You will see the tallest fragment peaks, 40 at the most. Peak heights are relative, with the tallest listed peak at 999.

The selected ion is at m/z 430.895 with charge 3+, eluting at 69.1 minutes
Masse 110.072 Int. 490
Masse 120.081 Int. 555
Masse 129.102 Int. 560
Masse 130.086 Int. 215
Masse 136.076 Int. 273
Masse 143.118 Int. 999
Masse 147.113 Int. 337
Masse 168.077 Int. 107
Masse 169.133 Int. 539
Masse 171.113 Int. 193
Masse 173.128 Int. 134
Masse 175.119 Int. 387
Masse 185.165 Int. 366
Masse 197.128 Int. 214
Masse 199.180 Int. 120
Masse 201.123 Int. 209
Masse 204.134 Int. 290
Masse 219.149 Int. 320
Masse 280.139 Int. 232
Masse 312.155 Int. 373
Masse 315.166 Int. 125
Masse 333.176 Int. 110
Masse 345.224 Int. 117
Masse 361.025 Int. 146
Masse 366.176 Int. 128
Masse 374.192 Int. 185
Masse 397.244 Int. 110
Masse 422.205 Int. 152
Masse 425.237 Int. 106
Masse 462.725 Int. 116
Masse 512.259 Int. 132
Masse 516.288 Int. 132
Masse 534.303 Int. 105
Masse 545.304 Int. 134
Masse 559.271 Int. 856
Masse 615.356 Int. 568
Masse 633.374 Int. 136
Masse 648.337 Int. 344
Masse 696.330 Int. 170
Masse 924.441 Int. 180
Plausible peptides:
1. GIPVDIHPEEGK, almost certain
Modifications: none
Elemental formula: C57H91N15O19
Calculated mass: 1289.6616 Da
Bonds covered: 8 of 11
Fragment annotation: {"110.07": "imm(H)", "129.10": "y1-H2O", "130.09": "y1-NH3", "143.12": "a2", "147.11": "y1", "169.13": "internal PV-CO", "171.11": "b2", "197.13": "internal PV", "204.13": "y2", "280.14": "y5++", "312.16": "internal PVD", "315.17": "y3-H2O", "333.18": "y3", "366.18": "internal DIH", "374.19": "y10+++", "425.24": "internal IPVD", "462.73": "y8++", "512.26": "y9++", "559.27": "y5", "696.33": "y6", "924.44": "y8"}

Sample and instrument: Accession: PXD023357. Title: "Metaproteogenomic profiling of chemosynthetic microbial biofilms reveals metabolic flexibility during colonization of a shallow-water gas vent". Conditions of this sample: organism: microbial mat metagenome (Epsilon- and Gammaproteobacteria); material: filamentous microbial biofilm; setting: shallow-water marine gas vent, about 3 m depth; extract: total protein, Laemmli buffer and urea, in-gel trypsin digest; method: label-free nanoLC-MS/MS, C18, Q Exactive HF, data-dependent acquisition. enzyme=trypsin.